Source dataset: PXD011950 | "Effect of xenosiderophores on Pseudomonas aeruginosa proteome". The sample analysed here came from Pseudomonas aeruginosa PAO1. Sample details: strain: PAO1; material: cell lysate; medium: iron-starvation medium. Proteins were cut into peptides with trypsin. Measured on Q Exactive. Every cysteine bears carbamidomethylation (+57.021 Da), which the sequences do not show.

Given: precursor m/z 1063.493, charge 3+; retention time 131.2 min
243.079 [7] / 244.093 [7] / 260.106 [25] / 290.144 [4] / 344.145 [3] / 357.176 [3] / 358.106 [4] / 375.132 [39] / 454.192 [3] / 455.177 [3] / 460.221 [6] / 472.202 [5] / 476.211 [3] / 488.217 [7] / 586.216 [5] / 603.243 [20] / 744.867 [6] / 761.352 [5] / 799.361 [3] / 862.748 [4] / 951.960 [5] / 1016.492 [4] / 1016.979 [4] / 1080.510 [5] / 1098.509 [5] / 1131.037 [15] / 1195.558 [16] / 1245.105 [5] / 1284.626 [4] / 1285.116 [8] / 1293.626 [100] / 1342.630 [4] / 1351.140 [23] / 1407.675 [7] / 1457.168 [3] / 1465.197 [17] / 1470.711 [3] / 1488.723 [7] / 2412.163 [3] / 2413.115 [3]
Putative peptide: MQDLDPVETQEWLDALESVLDREGEDR
Assignment confidence: 99%
Other candidates: none close
Molecular formula: C134H210N36O52S; Calculated mass: 3187.4616 Da; Intensity explained: 93%; Bonds covered: 14 of 26; Measured neutral mass: 3187.457 Da
Matched peaks:
ion	m/z
y_22^2	1293.626
b_3	375.132
b_2	260.106
y_23^2	1351.140
b_5	603.243
y_25^2	1465.197
y_20^2	1195.558
y_19^2	1131.037
y_22-17^2	1285.116
b_2-17	243.079
y_13	1488.723
int QD	244.093
b_4	488.217
y_24^2	1407.675
y_13^2	744.867
a_4	460.221
y_6	761.352
y_16^2	951.960
int QDLD	472.202
b_5-17	586.216
y_18^2	1080.510
y_21^2	1245.105
y_22-18^2	1284.626
y_23-17^2	1342.630
y_17^2	1016.492
b_3-17	358.106
y_2	290.144
int QDL	357.176
b_7	799.361
int DLD	344.145
y_4	476.211
y_13-18	1470.711